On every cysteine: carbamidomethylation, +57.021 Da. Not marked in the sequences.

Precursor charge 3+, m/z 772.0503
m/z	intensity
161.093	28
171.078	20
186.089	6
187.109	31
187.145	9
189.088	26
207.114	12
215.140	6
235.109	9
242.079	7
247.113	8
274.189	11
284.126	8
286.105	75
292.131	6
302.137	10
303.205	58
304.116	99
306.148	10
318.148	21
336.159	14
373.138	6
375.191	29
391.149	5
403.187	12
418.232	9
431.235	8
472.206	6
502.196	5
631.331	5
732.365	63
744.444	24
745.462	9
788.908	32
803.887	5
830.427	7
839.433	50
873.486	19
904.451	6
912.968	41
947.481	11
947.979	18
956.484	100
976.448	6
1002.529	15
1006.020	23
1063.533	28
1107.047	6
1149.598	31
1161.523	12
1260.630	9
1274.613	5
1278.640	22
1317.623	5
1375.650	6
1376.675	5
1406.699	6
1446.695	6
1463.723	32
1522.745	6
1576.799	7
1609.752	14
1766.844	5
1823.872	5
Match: TSDVSFTLGQEFEEGRIDGVK
Reliability: 0.99
Runners-up: -
Mods: none
Formula: C100H156N26O37
Theoretical neutral mass: 2313.1125 Da
Share of listed intensity explained: 87%
Cleavages seen: 16 of 20
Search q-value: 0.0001
Peak identities: y17(2+) = 956.484, b3 = 304.116, b3-H2O = 286.105, y13(2+) = 732.365, y3 = 303.205, y15(2+) = 839.433, y16(2+) = 912.968, y14(2+) = 788.908, y13 = 1463.723, VS internal = 187.109, y10 = 1149.598, a4 = 375.191, a2 = 161.093, y19(2+) = 1063.533, b2 = 189.088, y7 = 744.444, y18(2+) = 1006.020, y11 = 1278.640, SFT-H2O internal = 318.148, b2-H2O = 171.078, y8 = 873.486, y17-NH3(2+) = 947.979, y9 = 1002.529, SFT internal = 336.159, SF-CO internal = 207.114, b4 = 403.187, y17-H2O(2+) = 947.481, SDV internal = 302.137, y4 = 418.232, TL-CO internal = 187.145, SF internal = 235.109, y11-H2O = 1260.630, SDV-H2O internal = 284.126, y14 = 1576.799, y15-H2O(2+) = 830.427, y13-NH3 = 1446.695, y16-NH3(2+) = 904.451, y20(2+) = 1107.047, GQ internal = 186.089, TL internal = 215.140, b5-H2O = 472.206, y12 = 1406.699

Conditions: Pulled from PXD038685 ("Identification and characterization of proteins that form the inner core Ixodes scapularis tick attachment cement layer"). The study's record names Ixodes scapularis and Oryctolagus cuniculus. Recorded for this sample: extract: urea protein extract, trypsin digest. Digest: trypsin. MS/MS acquired on Q Exactive HF.